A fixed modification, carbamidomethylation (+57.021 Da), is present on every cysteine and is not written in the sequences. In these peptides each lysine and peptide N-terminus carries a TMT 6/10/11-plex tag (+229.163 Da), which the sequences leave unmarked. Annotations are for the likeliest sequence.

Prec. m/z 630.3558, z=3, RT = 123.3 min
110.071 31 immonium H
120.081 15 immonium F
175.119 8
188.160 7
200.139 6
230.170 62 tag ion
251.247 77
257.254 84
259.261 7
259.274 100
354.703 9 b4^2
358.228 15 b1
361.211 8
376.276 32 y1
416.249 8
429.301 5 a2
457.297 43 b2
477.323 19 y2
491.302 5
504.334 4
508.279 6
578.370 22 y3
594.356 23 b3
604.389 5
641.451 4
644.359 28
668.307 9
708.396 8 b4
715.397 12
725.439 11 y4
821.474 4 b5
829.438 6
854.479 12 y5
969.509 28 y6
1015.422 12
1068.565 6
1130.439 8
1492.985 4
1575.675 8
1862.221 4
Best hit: QVHNLVDEFTTK
How sure: 0.99
Modifications: only the fixed ones
Molecular formula: C79[13C]8H139N19[15N]2O25
Error: -0.2 ppm
Share of listed intensity explained: 44%
Protein's organism: Mytilus galloprovincialis
Measured neutral mass: 1888.046 Da
Order not shown by the fragments: none

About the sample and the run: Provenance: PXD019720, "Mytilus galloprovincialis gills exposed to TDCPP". In terms of species, the sample is from Mytilus galloprovincialis. Sample conditions: run type: fraction series; material: gills; mixed conditions: control, solvent control (acetone) and TDCPP 10 µg/L at 7 and 28 days; extract: high pH reversed-phase peptide fraction; fraction: fraction 5. The proteins underwent trypsin digestion. The spectra were recorded on LTQ Orbitrap Elite.